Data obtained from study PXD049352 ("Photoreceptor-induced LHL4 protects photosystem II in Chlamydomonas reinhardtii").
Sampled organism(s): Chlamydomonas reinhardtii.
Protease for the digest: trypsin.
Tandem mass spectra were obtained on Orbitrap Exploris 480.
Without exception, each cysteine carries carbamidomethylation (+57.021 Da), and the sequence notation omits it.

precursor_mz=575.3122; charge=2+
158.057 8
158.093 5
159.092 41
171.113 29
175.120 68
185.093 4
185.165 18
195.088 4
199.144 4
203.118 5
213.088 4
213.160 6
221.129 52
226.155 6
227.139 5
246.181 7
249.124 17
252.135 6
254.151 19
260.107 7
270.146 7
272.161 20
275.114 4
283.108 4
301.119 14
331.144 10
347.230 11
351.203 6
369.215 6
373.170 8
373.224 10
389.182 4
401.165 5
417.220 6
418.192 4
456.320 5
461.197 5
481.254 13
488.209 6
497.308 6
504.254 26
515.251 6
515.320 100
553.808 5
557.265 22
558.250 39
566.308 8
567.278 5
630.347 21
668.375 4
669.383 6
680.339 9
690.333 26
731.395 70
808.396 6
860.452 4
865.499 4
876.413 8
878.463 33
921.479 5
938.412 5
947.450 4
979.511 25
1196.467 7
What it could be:
  GLTFTDPATVK [0.99]
Mods: none
Monoisotopic mass: 1148.6077 Da
Precursor error: +1.8 ppm
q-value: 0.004
Species: Chlamydomonas reinhardtii
Measured neutral mass: 1148.610 Da
Specificity: one end was not made by the enzyme
Order not shown by the fragments: G1-L2, P7-A8, V10-K11
Interpreted peaks:
246.18	y2+
347.23	y3+
515.32	y5+
630.35	y6+
731.40	y7+
878.46	y8+
979.51	y9+
171.11	b2+
272.16	b3+
497.31	y5-H2O+
860.45	y8-H2O+
481.25	y9-H2O++
254.15	b3-H2O+
566.31	prec-H2O++
185.09	int. DP-CO
213.09	int. DP
221.13	int. TF-CO
249.12	int. TF
252.14	int. PAT-H2O
270.15	int. PAT
369.22	int. PATV